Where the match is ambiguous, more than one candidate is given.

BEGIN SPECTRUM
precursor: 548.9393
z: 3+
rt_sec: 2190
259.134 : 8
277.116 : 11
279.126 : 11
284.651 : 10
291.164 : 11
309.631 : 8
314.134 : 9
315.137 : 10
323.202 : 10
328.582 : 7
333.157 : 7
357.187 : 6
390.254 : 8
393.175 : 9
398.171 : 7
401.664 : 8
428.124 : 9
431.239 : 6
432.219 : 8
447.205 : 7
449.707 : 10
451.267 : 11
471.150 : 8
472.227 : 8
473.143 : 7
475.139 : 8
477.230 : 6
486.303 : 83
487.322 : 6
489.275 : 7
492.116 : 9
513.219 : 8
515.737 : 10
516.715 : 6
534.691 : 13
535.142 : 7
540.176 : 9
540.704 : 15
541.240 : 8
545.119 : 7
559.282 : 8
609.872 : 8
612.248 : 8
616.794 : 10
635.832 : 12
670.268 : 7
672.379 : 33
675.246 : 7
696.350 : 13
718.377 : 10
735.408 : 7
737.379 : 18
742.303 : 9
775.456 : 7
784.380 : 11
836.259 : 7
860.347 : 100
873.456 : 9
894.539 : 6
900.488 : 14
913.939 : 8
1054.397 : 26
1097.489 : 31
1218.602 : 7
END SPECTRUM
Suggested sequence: HGHPGC[Carbamidomethyl]VDLWPLTR
Estimated probability: 90%
PTMs: carbamidomethylation on C6
Molecular formula: C73H109N23O19S
Calculated mass: 1643.7991 Da
Precursor mass error: -1.8 ppm
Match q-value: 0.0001
Species: Caulobacter vibrioides
Observed mass: 1643.796 Da
Order taken from the database: H1-V7, P11-R14
Assigned peaks: 314.134 b3-H2O; 486.303 y4; 672.379 y5; 860.347 b8; 900.488 y7

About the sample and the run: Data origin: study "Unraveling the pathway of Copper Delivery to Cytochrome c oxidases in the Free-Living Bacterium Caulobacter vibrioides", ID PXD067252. The sample originates from Caulobacter vibrioides NA1000. Digestion was done with trypsin. The instrument was timsTOF Pro.